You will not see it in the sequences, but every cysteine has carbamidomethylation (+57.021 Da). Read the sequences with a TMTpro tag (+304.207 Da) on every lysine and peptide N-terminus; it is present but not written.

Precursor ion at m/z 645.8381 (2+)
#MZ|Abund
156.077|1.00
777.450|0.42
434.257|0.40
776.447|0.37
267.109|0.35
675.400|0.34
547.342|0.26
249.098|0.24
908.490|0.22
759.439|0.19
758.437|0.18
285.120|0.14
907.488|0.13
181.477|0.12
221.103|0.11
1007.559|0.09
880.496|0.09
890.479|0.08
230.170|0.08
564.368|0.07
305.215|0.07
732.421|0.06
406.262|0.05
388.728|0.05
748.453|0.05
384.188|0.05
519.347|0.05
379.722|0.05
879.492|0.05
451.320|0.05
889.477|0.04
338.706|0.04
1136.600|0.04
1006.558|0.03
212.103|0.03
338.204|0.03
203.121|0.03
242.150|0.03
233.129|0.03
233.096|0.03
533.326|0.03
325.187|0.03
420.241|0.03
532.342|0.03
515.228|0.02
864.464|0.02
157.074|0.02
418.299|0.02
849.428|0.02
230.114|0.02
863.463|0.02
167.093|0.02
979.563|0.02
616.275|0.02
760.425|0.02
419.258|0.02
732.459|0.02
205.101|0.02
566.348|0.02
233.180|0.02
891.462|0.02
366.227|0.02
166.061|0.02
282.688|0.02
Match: ELQTMVEH
Confidence: 99%
Share of listed intensity explained: 60%
Species: Mus musculus
Termini: one end was not made by the enzyme
Order not fixed by the main ion series: none
Identified fragments:
- 156.077: y1
- 434.257: b1
- 776.447: b4
- 267.109: y2-H2O
- 675.400: b3
- 547.342: b2
- 758.437: b4-H2O
- 285.120: y2
- 907.488: b5
- 305.215: cleaved tag
- 406.262: a1
- 748.453: a4
- 384.188: y3
- 519.347: a2
- 879.492: a5
- 889.477: b5-H2O
- 1006.558: b6
- 212.103: int QT-H2O
- 242.150: int LQ
- 233.096: int TM
- 515.228: y4
- 230.114: int QT
- 616.275: y5
- 205.101: int TM-CO

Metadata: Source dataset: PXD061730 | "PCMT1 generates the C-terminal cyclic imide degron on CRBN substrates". Organisms in this study: Homo sapiens and Mus musculus. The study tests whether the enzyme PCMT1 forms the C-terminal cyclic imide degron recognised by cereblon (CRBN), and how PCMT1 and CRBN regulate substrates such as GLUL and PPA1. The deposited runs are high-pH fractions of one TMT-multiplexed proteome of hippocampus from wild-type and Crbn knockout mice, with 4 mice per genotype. The protein sample was treated with trypsin for digestion. MS/MS on Orbitrap Eclipse, fragmentation by HCD.